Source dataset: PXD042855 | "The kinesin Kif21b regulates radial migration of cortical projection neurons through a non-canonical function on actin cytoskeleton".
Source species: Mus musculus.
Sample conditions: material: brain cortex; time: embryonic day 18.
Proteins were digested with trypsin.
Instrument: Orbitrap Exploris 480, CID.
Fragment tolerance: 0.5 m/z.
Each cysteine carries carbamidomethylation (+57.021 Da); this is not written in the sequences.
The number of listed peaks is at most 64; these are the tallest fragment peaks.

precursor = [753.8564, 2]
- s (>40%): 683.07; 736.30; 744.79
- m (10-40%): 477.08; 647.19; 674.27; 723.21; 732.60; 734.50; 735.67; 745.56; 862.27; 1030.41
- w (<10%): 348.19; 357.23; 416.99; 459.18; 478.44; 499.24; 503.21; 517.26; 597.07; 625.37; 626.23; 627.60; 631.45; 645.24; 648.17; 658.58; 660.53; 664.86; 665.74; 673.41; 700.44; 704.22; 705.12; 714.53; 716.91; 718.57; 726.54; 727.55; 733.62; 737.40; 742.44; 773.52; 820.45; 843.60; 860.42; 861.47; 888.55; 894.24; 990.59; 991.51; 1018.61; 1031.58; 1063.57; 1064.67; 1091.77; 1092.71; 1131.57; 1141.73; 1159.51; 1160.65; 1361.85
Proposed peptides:
1. [Carbamyl]-VDGTTQQSGIENSK (fairly high)
Theoretical neutral mass: 1505.6958 Da | Explained intensity: 52% | Backbone bonds with an ion: 7 of 13 | Neutral mass: 1505.698 Da
Assignments: 683.07 [y(13)++]; 744.79 [precursor-H2O++]; 1030.41 [b(10)]; 734.50 [y(7)]; 477.08 [y(4)]; 862.27 [y(8)]; 647.19 [y(6)]; 499.24 [b(5)-H2O]; 459.18 [y(4)-H2O]; 1159.51 [b(11)]; 990.59 [y(9)]; 773.52 [b(7)]; 348.19 [y(3)]; 1160.65 [b(11) iso1]; 645.24 [b(6)]; 648.17 [y(6) iso1]; 1031.58 [b(10) iso1]; 991.51 [y(9) iso1]; 860.42 [b(8)]; 517.26 [b(5)]